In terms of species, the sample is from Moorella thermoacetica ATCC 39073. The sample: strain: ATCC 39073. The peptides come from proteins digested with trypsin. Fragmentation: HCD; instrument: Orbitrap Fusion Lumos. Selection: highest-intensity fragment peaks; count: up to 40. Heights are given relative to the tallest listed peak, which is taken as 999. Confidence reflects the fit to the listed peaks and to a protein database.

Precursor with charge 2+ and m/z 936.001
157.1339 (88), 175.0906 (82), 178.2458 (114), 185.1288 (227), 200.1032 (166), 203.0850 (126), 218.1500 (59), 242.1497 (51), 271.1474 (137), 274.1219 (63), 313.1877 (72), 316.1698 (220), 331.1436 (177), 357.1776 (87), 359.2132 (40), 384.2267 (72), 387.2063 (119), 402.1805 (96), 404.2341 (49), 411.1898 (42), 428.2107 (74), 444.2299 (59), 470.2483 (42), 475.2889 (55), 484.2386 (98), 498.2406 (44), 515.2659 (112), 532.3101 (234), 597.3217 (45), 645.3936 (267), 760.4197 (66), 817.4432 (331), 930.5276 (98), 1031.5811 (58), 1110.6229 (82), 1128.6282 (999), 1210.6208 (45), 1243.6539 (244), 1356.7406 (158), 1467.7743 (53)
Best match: IAMAQLDPTIGDIGGSLAK, very strong, 99%
Monoisotopic mass: 1869.9870 Da
Neutral mass: 1869.987 Da
Fragment assignments: 157.13 [a2], 175.09 [AM-28 internal], 185.13 [b2], 200.10 [AQ internal], 203.09 [AM internal], 218.15 [y2], 242.15 [QL internal], 274.12 [AMA internal], 313.19 [AQL internal], 316.17 [b3], 331.14 [MAQ internal], 357.18 [QLD internal], 359.21 [a4], 387.21 [b4], 402.18 [AMAQ internal], 444.23 [MAQL internal], 475.29 [y5], 484.24 [PTIGD internal], 498.24 [b5-17], 515.27 [b5], 532.31 [y6], 597.32 [PTIGDI internal], 645.39 [y7], 760.42 [y8], 817.44 [y9], 930.53 [y10], 1031.58 [y11], 1110.62 [y12-18], 1128.63 [y12], 1243.65 [y13], 1356.74 [y14], 1467.77 [y15-17]